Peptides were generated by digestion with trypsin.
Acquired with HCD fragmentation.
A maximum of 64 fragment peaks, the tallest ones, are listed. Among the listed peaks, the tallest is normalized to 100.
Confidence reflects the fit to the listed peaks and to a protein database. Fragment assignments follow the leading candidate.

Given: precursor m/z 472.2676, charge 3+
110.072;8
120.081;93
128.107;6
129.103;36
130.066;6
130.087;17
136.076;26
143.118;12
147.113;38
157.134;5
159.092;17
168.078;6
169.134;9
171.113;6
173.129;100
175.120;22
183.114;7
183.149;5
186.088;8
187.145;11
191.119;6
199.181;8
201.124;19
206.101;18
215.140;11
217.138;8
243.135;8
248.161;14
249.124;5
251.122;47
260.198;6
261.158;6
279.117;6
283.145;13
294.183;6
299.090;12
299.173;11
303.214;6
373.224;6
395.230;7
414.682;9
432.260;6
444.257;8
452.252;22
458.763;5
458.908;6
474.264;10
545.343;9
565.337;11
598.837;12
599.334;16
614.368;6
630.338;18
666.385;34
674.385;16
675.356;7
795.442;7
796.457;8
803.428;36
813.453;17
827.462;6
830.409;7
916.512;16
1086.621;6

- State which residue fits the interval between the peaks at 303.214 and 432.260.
  The gap is 129.046, which matches glutamate (E), residue mass 129.043.

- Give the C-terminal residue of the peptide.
  K, lysine.

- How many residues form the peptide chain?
  12 residues in total.

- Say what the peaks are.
  147.113 = y1 | 303.214 = y2 | 432.260 = y3 | 545.343 = y4 | 674.385 = y5 | 803.428 = y6 | 916.512 = y7 | 458.763 = y7++ | 1086.621 = y9 | 201.124 = b2 | 129.103 = y1-H2O | 130.087 = y1-NH3 | 598.837 = y10-H2O++ | 599.334 = y10-NH3++ | 183.114 = b2-H2O | 173.129 = a2 | 299.173 = internal QGL

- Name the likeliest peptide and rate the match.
  1. TVQGLIEELERK: 99%
Another precursor seems to contribute: MFTIGFTK (2+, m/z 472.75): 248.161 = y2 | 279.117 = b2 | 395.230 = y3 | 452.252 = y4 | 565.337 = y5 | 666.385 = y6 | 813.453 = y7